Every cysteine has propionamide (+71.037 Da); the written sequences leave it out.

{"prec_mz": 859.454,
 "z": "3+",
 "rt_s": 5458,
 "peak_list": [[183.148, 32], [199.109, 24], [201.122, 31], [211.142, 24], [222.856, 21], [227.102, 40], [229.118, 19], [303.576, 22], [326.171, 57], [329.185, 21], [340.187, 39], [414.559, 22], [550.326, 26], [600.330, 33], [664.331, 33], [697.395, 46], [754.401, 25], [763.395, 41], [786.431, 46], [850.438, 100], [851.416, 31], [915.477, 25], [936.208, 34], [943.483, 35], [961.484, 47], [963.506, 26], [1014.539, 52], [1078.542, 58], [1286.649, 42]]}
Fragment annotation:
664.331  y(6)
763.395  y(7) +V
850.438  y(8) +S
963.506  y(9) +I
1078.542  y(10) +D
227.102  b(2) +PE
340.187  b(3) +L
550.326  b(5) +PL
697.395  b(6) +F
961.484  b(8) +YT
1286.649  b(11) +PID
600.330  y(6)-CH4SO
786.431  y(8)-CH4SO
1014.539  y(10)-CH4SO
943.483  b(8)-H2O
199.109  a(2)
183.148  LP-CO internal
201.122  IS internal
211.142  LP internal
229.118  ID internal
326.171  PID internal
Peptide candidates: {"PELPLFYTPIDLVDISVEM(+15.99)AGLK": "near certain, 99%"}
Modifications: oxidation on M19 | Share of listed intensity explained: 81% | Bond coverage: 11 of 22 | Observed mass: 2575.340 Da | Stretches of unproven order: P1-E2, P4-L5, Y7-T8, P9-D11, L12-V13, E18-K23

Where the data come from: Derived from Bos taurus. Conditions of this sample: strain: German Holstein; material: kidney cortex and medulla; medium: total mixed ration, 15% crude protein. Digestion: trypsin. The measurements were made on Q Exactive HF.